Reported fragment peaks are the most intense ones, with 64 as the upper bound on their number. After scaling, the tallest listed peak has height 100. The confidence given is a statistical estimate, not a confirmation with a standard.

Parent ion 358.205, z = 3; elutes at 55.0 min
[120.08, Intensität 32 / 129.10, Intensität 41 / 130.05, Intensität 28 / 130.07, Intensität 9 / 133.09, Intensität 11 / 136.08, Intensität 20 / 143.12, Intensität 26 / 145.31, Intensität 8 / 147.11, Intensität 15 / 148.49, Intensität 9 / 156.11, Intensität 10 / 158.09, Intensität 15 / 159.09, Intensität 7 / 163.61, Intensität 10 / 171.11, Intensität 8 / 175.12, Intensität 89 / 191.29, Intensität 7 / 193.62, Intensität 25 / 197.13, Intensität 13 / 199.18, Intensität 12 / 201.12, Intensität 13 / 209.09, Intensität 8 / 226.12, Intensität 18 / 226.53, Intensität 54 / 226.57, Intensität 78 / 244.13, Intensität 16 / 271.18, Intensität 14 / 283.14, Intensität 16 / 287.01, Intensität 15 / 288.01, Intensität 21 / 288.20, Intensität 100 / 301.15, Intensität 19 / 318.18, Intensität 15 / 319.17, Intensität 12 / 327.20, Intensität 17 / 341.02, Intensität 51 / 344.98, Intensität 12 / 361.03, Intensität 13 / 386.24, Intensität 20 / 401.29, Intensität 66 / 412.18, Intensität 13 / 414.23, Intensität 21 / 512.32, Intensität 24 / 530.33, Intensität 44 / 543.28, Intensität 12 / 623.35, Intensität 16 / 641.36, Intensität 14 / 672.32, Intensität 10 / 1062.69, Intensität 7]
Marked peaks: 175.12 is y_1 +R | 288.20 is y_2 +L | 401.29 is y_3 +L | 530.33 is y_4 +E | 244.13 is b_2 +DK | 301.15 is b_3 +G | 414.23 is b_4 +I | 543.28 is b_5 +E | 672.32 is b_6 +E | 158.09 is y_1-NH3 | 271.18 is y_2-NH3 | 512.32 is y_4-H2O | 641.36 is y_5-H2O | 226.12 is b_2-H2O | 283.14 is b_3-H2O | 386.24 is a_4 | 143.12 is GI-CO internal | 171.11 is GI internal
Top candidate: DKGIEELLR
Estimated probability: 99%
Could also be: none
Molecular formula: C46H81N13O16; Theoretical neutral mass: 1071.5924 Da; Protein: HD domain-containing protein (CBS1_01280, A0AAE5XAD1); Protein's organism: Fervidobacterium changbaicum; Residues the ladder does not order: D1-K2

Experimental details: The sample is from Fervidobacterium changbaicum. The sample: strain: CBS-1; genome: CP026721. Digestion enzyme: trypsin. Acquisition instrument: Orbitrap Exploris 480.